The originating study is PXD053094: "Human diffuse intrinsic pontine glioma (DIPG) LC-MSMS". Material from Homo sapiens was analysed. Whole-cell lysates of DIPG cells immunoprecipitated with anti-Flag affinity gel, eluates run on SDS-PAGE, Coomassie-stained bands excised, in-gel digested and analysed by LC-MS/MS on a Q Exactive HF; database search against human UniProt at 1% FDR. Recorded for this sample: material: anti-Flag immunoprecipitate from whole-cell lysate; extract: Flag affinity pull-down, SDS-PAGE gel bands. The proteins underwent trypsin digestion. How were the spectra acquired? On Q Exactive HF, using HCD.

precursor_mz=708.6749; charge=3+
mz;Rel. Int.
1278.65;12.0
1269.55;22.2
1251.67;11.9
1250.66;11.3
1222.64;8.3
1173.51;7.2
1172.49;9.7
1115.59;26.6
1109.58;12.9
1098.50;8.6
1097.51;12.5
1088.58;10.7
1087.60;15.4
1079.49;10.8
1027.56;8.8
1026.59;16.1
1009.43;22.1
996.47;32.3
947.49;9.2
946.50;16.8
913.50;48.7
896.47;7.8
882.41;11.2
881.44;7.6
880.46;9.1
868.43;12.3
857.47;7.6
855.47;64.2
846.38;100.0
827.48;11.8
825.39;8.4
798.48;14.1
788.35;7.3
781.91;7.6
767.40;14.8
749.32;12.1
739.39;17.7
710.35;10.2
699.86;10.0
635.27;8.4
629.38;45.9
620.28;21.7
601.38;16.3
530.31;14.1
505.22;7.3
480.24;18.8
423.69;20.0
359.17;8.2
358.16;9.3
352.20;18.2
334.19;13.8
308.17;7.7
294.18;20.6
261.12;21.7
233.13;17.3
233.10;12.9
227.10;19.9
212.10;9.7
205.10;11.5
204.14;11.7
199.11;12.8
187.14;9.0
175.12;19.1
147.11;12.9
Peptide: RLPYVPEPYYPESGWDR
Match confidence: firm, 99%
Modified residues: none
Molecular formula: C100H138N24O28
Calculated mass: 2123.0112 Da
Precursor mass error: -3.9 ppm
Explained intensity: 42%
Source protein: Complex I assembly factor TIMMDC1, mitochondrial (TIMMDC1, Q9NPL8)
Species: Homo sapiens
Residues whose order the peaks leave open: R1-Y4, P6-E7, S13-D16
Annotation: {"y1": 175.12, "y5": 620.28, "y6": 749.32, "y7": 846.38, "y7^2+": 423.69, "y8": 1009.43, "y8^2+": 505.22, "y9": 1172.49, "y10": 1269.55, "y10^2+": 635.27, "b4": 530.31, "b5": 629.38, "b7": 855.47, "b9": 1115.59, "b10": 1278.65, "a5": 601.38, "a10": 1250.66, "a10 isotope": 1251.67}